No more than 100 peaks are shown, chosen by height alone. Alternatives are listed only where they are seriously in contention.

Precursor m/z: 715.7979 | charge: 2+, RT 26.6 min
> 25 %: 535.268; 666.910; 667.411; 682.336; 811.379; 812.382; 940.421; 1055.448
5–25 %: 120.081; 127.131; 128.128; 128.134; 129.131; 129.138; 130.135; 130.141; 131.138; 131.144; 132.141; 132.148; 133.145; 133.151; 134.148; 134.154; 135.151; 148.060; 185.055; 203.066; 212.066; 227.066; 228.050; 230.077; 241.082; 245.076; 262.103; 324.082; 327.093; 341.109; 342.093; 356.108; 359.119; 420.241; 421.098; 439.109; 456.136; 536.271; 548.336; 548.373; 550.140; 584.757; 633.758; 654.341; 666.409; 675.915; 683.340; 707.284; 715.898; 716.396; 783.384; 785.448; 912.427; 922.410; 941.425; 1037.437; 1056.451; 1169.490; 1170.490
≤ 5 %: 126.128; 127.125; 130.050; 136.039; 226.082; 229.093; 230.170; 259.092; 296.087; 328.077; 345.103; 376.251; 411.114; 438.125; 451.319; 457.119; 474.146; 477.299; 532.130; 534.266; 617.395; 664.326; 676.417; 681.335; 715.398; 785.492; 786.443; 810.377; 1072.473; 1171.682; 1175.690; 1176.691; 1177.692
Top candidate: (tmtpro)-DDFEEDNNE 0.99
Calculated monoisotopic mass: 1429.5806 Da
Mass error: +0.5 ppm
Share of listed intensity explained: 67%
Cleavages seen: 8 of 8
Protein's organism: Mus musculus
Peak identities:
* 120.081 = imm. F
* 126.128 = tag reporter
* 127.125 = tag reporter
* 127.131 = tag reporter
* 128.128 = tag reporter
* 128.134 = tag reporter
* 129.131 = tag reporter
* 129.138 = tag reporter
* 130.050 = y(1)-H2O
* 130.135 = tag reporter
* 130.141 = tag reporter
* 131.138 = tag reporter
* 131.144 = tag reporter
* 132.141 = tag reporter
* 132.148 = tag reporter
* 133.145 = tag reporter
* 133.151 = tag reporter
* 134.148 = tag reporter
* 134.154 = tag reporter
* 135.151 = tag reporter
* 148.060 = y(1)
* 229.093 = int(NN)
* 230.077 = int(DN)
* 241.082 = int(EE-H2O)
* 245.076 = y(2)-NH3
* 259.092 = int(EE)
* 262.103 = y(2)
* 359.119 = y(3)-NH3
* 420.241 = b(1)
* 474.146 = y(4)-NH3
* 535.268 = b(2)
* 536.271 = b(2) iso1
* 654.341 = a(3)
* 664.326 = b(3)-H2O
* 682.336 = b(3)
* 683.340 = b(3) iso1
* 707.284 = precursor-NH3²⁺
* 783.384 = a(4)
* 811.379 = b(4)
* 812.382 = b(4) iso1
* 912.427 = a(5)
* 922.410 = b(5)-H2O
* 940.421 = b(5)
* 941.425 = b(5) iso1
* 1037.437 = b(6)-H2O
* 1055.448 = b(6)
* 1056.451 = b(6) iso1
* 1169.490 = b(7)
* 1170.490 = b(7) iso1

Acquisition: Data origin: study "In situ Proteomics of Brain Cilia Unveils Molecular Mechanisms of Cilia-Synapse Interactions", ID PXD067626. Biological source: Mus musculus. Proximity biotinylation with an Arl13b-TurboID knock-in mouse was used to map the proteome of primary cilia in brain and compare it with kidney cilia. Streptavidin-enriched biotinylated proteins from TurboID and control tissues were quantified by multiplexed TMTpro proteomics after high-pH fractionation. Recorded for this sample: extract: streptavidin-enriched biotinylated proteins. Proteins were cut into peptides with trypsin. How were the ions fragmented? By HCD.